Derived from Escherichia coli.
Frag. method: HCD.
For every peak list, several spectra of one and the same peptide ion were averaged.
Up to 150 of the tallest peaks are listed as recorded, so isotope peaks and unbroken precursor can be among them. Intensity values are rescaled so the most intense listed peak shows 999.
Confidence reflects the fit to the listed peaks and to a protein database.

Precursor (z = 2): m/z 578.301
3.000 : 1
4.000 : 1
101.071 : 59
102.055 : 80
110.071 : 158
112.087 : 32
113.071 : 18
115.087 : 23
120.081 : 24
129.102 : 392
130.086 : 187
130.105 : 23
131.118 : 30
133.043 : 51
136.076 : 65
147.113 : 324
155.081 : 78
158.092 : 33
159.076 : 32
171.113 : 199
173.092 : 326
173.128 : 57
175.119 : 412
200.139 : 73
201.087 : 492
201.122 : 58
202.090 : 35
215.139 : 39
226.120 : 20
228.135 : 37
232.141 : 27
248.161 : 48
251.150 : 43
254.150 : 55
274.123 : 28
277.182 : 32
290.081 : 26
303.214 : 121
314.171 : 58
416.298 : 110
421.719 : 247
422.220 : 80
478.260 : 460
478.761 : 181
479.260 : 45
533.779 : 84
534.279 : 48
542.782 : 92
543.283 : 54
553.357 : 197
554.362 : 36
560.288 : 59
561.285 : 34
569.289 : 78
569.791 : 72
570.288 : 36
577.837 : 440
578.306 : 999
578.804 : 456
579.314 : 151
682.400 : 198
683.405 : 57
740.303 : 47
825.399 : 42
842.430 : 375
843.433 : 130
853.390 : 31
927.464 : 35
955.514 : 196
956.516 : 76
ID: AEIC[Carbamidomethyl]EHLKR, probability 99%
PTMs: carbamidomethylation on C4 | Monoisotopic mass: 1154.5866 Da | Explained intensity: 71% | Bonds covered: 8 of 8 | Protein: Glycerol kinase (glpK, P0A6F3) | Species: Escherichia coli
Peak assignments: y1 = 175.119 | y2 = 303.214 | y3 = 416.298 | y4 = 553.357 | y4(2+) = 277.182 | y5 = 682.400 | y6 = 842.430 | y6(2+) = 421.719 | y7 = 955.514 | y7(2+) = 478.260 | y8(2+) = 542.782 | b2 = 201.087 | b3 = 314.171 | b6 = 740.303 | b7 = 853.390 | y1-NH3 = 158.092 | y6-NH3 = 825.399 | y8-H2O(2+) = 533.779 | a2 = 173.092 | p(2+) = 578.306 | internal HL = 251.150 | internal IC[Carbamidomethyl] = 274.123 | internal C[Carbamidomethyl]E = 290.081 | imm(E) = 102.055 | imm(H) = 110.071 | imm(R-NH3) = 112.087 | imm(C(cam)) = 133.043 | b2 13C = 202.090 | y6(2+) 13C = 422.220 | y7(2+) 13C = 478.761 | y7(2+) 13C2 = 479.260 | y8-H2O(2+) 13C = 534.279 | y8(2+) 13C = 543.283 | y4 13C = 554.362 | p(2+) 13C = 578.804 | p(2+) 13C2 = 579.314 | y5 13C = 683.405 | y6 13C = 843.433 | y7 13C = 956.516